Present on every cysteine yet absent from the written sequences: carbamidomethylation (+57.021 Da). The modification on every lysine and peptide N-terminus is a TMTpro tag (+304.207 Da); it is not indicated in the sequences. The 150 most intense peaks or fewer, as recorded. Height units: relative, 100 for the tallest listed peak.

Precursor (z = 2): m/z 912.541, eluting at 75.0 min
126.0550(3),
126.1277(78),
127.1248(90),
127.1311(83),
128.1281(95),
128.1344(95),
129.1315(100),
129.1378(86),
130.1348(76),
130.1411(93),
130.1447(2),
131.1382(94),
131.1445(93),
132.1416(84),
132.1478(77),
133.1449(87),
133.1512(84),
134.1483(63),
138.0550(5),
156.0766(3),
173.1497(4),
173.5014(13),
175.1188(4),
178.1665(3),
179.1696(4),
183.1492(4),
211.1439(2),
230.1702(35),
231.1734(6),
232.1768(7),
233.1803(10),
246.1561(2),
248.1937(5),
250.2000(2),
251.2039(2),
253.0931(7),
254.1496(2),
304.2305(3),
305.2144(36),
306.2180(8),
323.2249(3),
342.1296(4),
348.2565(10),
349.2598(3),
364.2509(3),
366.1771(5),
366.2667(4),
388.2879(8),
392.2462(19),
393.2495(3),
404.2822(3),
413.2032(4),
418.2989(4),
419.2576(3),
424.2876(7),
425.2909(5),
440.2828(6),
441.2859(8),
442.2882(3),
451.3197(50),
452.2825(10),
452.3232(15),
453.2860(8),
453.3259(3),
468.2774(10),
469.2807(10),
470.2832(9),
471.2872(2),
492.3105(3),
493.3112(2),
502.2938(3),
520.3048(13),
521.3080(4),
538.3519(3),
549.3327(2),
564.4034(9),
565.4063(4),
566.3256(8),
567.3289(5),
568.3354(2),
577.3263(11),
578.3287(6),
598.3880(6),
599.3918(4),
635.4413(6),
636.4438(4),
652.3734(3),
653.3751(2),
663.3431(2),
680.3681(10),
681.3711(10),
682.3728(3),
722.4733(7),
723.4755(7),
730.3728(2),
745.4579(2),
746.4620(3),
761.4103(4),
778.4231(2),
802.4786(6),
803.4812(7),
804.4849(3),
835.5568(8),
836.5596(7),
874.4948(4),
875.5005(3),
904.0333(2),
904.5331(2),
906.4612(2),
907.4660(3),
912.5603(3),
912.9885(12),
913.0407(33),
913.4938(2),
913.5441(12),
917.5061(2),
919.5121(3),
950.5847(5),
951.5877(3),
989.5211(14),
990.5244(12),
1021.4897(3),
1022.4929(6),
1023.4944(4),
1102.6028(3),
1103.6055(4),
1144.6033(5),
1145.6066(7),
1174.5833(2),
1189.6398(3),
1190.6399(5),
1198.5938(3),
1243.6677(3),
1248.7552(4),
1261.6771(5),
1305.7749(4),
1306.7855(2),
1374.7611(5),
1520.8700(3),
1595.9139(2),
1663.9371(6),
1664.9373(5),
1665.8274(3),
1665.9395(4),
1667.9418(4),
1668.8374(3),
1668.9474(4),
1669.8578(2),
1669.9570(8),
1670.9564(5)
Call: SQGPSLDISALK
Certainty: confident
Modified residues: only the fixed ones | Matched intensity: 76% | Bonds covered: 10 of 11 | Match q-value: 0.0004 | Protein match: Formin-like 1 (Fmnl1, A0A8I5ZYX6) | Protein positions: 687-698 | Species: Rattus norvegicus | Precursor neutral mass: 1823.067 Da | Residues whose order the peaks leave open: P4-S5
Peaks accounted for:
m/z 451.3197: y(1)
m/z 564.4034: y(2)
m/z 635.4413: y(3)
m/z 722.4733: y(4)
m/z 835.5568: y(5)
m/z 950.5847: y(6)
m/z 392.2462: b(1)
m/z 520.3048: b(2)
m/z 577.3263: b(3)
m/z 761.4103: b(5)
m/z 874.4948: b(6)
m/z 989.5211: b(7)
m/z 1102.6028: b(8)
m/z 1189.6398: b(9)
m/z 502.2938: b(2)-H2O
m/z 364.2509: a(1)
m/z 492.3105: a(2)
m/z 549.3327: a(3)
m/z 904.0333: prec-NH3^2
m/z 413.2032: internal PSLD
m/z 305.2144: whole tag
m/z 126.1277: tag reporter
m/z 127.1248: tag reporter
m/z 127.1311: tag reporter
m/z 128.1281: tag reporter
m/z 128.1344: tag reporter
m/z 129.1315: tag reporter
m/z 129.1378: tag reporter
m/z 130.1348: tag reporter
m/z 130.1411: tag reporter
m/z 130.1447: tag reporter
m/z 131.1382: tag reporter
m/z 131.1445: tag reporter
m/z 132.1416: tag reporter
m/z 132.1478: tag reporter
m/z 133.1449: tag reporter
m/z 133.1512: tag reporter
m/z 134.1483: tag reporter
m/z 306.2180: whole tag+i
m/z 393.2495: b(1)+i
m/z 452.3232: y(1)+i
m/z 453.3259: y(1)+2i
m/z 521.3080: b(2)+i
m/z 565.4063: y(2)+i
m/z 578.3287: b(3)+i
m/z 636.4438: y(3)+i
m/z 836.5596: y(5)+i
m/z 875.5005: b(6)+i
m/z 904.5331: prec-NH3^2+i
m/z 951.5877: y(6)+i
m/z 990.5244: b(7)+i
m/z 1103.6055: b(8)+i

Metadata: Material from Rattus norvegicus was analysed. Recorded for this sample: material: whole brain. Peptides were generated by digestion with trypsin. Instrument: Orbitrap Fusion (fragmentation by HCD).